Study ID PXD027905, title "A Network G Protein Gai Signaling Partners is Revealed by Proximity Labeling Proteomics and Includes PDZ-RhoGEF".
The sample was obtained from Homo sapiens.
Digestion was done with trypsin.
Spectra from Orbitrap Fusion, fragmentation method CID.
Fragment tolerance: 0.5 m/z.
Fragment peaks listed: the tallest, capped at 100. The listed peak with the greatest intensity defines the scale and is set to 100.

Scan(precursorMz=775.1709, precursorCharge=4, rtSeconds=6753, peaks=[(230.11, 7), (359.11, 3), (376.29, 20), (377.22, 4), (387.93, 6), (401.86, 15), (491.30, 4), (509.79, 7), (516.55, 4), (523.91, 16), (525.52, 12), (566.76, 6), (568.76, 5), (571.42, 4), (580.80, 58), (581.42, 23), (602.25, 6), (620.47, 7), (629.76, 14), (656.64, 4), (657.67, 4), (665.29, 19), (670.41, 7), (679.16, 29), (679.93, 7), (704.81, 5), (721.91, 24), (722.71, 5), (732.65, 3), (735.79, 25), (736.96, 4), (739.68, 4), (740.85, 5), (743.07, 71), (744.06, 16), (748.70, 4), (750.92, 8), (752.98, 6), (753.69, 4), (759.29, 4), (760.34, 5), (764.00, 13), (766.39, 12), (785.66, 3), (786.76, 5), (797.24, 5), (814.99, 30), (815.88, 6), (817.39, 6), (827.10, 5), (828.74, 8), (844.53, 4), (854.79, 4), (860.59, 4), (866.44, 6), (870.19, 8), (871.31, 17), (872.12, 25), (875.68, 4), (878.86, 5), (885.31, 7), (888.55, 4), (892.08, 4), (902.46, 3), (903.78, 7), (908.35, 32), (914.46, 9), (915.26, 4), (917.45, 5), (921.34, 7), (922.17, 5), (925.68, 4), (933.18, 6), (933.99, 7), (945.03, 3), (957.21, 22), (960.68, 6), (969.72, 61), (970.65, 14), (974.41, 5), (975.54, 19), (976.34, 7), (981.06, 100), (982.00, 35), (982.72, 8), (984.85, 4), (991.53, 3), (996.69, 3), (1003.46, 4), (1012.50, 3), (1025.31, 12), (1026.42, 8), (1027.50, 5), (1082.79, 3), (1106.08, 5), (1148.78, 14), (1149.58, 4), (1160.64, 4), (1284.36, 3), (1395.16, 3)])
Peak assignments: y1 376.29, y1 iso1 377.22, b4++ 401.86, y2 491.30, b6++ 523.91, y6++ 525.52, b7++ 580.80, y3 620.47, b8++ 629.76, y9++ 721.91, b10++ 735.79, b11++ 764.00, y17+++ 766.39, y11++ 814.99, y12++ 871.31, b20+++ 908.35, y19+++ 914.46, y14++ 969.72, b15++ 1025.31, y17++ 1148.78
Potential peptides:
#1 [TMT6plex]-AGSK[TMT6plex]PFNPVLGETYEC[Carbamidomethyl]IREDK[TMT6plex] [99%]
Modifications: a TMT 6/10/11-plex tag on the N-terminus, a TMT 6/10/11-plex tag on K4, carbamidomethylation on C16 and a TMT 6/10/11-plex tag on K21 | Elemental formula: C129[13C]12H224N31[15N]3O41S | Share of listed intensity explained: 36% | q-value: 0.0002 | Order taken from the database: A1-G2, S3-K4, P5-F6, T13-E15, C16-R18